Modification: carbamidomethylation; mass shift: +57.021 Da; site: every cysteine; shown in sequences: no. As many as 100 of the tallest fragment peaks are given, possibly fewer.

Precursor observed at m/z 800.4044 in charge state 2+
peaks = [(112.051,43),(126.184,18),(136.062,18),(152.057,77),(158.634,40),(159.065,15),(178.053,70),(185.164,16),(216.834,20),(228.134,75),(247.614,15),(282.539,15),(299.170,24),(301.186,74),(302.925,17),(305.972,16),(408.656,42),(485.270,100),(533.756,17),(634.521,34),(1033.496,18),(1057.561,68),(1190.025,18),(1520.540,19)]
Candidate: INAEDPNTFLPSPGK, probable, 90%
Modified residues: none | Formula: C71H110N18O24 | Bond coverage: 5 of 14 | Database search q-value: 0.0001 | Protein: Biotin carboxylase (accC, Q8X9B6) | Position in protein: 339-353 | Species: Escherichia coli | Observed mass: 1598.794 Da | Residues the ladder does not order: I1-N2, E4-D5, P6-L10, P11-S12, P13-K15
Fragment assignments: 228.13: b2 | 299.17: b3 | 301.19: y3 | 485.27: y5 | 1057.56: y10

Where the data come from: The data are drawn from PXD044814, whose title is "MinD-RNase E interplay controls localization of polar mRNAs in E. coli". The analysed material came from Escherichia coli. Sample conditions: strain: chi1488 (minicell-producing); material: minicells (cell poles); extract: anti-GFP pull-down of MS2-GFP-bound RNA, on-bead tryptic digest. Proteolytic enzyme: trypsin. Instrument | Q Exactive Plus. Fragment m/z values are singly charged equivalents where a charge could be assigned, and as recorded otherwise.